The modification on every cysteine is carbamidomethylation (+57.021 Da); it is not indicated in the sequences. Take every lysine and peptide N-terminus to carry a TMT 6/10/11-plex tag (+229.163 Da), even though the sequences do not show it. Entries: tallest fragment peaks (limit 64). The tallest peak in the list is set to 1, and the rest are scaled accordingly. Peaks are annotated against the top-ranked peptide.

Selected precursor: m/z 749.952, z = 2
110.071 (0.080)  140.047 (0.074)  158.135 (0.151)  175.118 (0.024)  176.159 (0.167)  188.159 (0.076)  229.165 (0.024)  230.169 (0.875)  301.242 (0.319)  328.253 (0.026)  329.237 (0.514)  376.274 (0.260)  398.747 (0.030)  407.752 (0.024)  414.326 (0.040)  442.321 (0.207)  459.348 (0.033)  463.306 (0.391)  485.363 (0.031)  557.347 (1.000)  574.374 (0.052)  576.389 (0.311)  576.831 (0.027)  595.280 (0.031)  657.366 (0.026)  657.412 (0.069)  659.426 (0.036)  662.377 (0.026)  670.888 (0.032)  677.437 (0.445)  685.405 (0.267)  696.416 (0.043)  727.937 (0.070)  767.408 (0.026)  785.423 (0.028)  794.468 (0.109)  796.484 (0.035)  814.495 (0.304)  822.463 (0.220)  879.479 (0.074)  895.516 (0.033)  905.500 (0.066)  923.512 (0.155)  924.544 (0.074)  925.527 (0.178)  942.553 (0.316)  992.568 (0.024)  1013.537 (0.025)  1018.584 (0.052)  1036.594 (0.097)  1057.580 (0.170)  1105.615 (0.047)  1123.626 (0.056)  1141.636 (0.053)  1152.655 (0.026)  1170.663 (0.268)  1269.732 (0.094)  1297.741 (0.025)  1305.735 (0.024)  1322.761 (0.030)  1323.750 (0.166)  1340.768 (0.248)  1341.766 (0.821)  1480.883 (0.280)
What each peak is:
y1 376.274
y2 463.306
y3 576.389
y4 677.437
y5 814.495
y5 2+ 407.752
y6 942.553
y7 1057.580
y8 1170.663
b1 329.237
b2 442.321
b3 557.347
b4 685.405
b5 822.463
b6 923.512
b7 1036.594
b8 1123.626
y4-H2O 659.426
y5-H2O 796.484
y5-H2O 2+ 398.747
y6-H2O 924.544
y6-NH3 925.527
y8-H2O 1152.655
y8-H2O 2+ 576.831
b6-H2O 905.500
b7-H2O 1018.584
b8-H2O 1105.615
a1 301.242
a2 414.326
a4 657.412
a5 794.468
a6 895.516
immonium H 110.071
cleaved tag 230.169
Possible identities:
* VLDQHTLSK (confidence 0.99)
Elemental formula: C61[13C]8H117N15[15N]2O19
Calculated monoisotopic mass: 1497.8921 Da
Share of listed intensity explained: 72%
Bonds covered: 8 of 8
Source protein: FERM domain-containing protein (NEMVEDRAFT_v1g247943, A7SXF9)
Position in protein: 159-167
Residues the ladder does not order: none

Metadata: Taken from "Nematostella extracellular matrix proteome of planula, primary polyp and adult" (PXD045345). Organism of origin: Nematostella vectensis. Sample conditions: material: decellularized mesoglea (extracellular matrix). Protease for the digest: trypsin. Acquisition was done on Q Exactive.